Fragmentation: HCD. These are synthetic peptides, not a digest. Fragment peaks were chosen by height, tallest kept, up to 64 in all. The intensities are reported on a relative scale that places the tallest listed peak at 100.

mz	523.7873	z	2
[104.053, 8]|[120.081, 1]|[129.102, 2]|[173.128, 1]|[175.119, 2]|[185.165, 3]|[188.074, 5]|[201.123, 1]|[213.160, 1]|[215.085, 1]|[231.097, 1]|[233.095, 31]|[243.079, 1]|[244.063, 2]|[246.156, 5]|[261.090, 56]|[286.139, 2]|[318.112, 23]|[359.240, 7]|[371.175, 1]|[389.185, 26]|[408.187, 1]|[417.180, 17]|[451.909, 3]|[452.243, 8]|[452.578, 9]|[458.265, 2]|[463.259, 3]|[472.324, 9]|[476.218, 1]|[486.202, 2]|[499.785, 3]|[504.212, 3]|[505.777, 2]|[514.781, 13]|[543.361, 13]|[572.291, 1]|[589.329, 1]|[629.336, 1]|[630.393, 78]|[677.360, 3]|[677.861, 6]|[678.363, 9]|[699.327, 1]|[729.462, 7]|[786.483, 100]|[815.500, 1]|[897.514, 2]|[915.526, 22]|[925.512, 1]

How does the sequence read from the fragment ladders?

The uncharged mass of the precursor at m/z 523.7873 (2+) is 1045.560 Da.

y ladder from the C-terminus, baseline water + proton = 19.018:
y1 175.119: +156.101 = R
y2 246.156: +71.037 = A
y3 359.240: +113.084 = L/I
y4 472.324: +113.084 = L/I
y5 543.361: +71.037 = A
y6 630.393: +87.032 = S
y7 729.462: +99.069 = V
y8 786.483: +57.021 = G
y9 915.526: +129.043 = E
Between the last y ion and the whole peptide (MH+): 131.04 = M

The b series is read from the N-terminus and starts from a proton (1.007):
b2 261.090: +260.083 = a gap consistent with E + M
b3 318.112: +57.022 = G
b4 417.180: +99.068 = V
b5 504.212: +87.032 = S

The sequence assigned to this spectrum is MEGVSALLAR, and its computed mass is 1045.559 Da. The steps do not tell L from I, so the letters chosen there are not shown by the ladders.

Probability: 99%
Ion assignments:
mz,ion
104.053,immonium M
175.119,y1
233.095,a2
243.079,b2-H2O
246.156,y2
261.090,b2
286.139,int. EGV
318.112,b3
359.240,y3
389.185,a4
417.180,b4
458.265,y9^2
472.324,y4
476.218,a5
486.202,b5-H2O
504.212,b5
514.781,precursor-H2O^2
543.361,y5
630.393,y6
729.462,y7
786.483,y8
897.514,y9-H2O
915.526,y9